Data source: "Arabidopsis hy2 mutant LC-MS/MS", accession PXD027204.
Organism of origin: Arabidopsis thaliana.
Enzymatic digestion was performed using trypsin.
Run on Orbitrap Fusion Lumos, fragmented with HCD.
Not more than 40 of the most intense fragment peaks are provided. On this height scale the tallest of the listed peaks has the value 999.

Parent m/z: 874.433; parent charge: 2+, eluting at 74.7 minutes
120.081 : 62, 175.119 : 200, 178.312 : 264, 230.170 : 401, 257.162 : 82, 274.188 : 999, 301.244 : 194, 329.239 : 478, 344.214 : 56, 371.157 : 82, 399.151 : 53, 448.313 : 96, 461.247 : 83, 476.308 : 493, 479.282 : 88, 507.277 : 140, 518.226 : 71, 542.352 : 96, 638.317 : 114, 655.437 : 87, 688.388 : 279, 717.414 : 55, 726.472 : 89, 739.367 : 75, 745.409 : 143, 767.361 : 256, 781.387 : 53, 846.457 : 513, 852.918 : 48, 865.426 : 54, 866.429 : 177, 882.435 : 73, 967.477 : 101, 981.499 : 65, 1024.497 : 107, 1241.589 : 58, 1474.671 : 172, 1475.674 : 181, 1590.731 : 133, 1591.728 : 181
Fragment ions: 274.19 (y(2)), 230.17 (tag ion), 767.36 (b(5)), 175.12 (y(1)), 1475.67 (b(12) iso1), 866.43 (b(6)), 1474.67 (b(12)), 507.28 (b(3)), 638.32 (b(4)), 1024.50 (b(8)), 967.48 (b(7)), 479.28 (a(3)), 257.16 (y(2)-NH3), 739.37 (a(5)), 882.44 (y(8)), 981.50 (y(9)), 120.08 (Imm-F), 1241.59 (y(11)), 344.21 (b(2)), 865.43 (p-H2O^2), 781.39 (y(7))
Ranking: {"(tmt)-GGYMEVTGFTSDVR": 0.99}
Modified residues: a TMT 6/10/11-plex tag on the N-terminus | Intensity explained: 51% | Bonds covered: 9 of 13 | Precursor neutral mass: 1746.851 Da